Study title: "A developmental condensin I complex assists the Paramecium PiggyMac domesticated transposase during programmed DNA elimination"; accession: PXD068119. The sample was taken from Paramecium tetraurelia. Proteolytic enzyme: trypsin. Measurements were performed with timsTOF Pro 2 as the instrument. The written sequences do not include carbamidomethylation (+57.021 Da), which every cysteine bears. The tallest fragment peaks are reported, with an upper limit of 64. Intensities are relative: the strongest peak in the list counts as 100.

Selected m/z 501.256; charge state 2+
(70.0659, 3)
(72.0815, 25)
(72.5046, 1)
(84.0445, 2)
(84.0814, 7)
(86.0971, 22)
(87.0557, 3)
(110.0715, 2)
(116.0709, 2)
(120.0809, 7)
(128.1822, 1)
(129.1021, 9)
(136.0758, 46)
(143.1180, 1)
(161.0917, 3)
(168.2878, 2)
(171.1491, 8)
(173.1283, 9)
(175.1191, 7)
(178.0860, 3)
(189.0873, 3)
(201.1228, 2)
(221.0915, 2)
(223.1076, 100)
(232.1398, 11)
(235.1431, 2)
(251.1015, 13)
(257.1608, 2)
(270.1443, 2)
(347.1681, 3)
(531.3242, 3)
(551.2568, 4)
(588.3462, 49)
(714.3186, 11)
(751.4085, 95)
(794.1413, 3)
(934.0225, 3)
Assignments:
y(1) +R	175.1191
y(5)	531.3242
y(6) +G	588.3462
y(7) +Y	751.4085
b(2) +SY	251.1015
y(2)-NH3	257.1608
a(2)	223.1076
SL-CO internal	173.1283
SL internal	201.1228
YG internal	221.0915
V immonium	72.0815
L/I immonium	86.0971
Y immonium	136.0758
Peptide: SYYGSLGVR
Match probability: 95%
Other candidates: none close
PTMs: none; Theoretical neutral mass: 1000.4978 Da; Explained intensity: 80%; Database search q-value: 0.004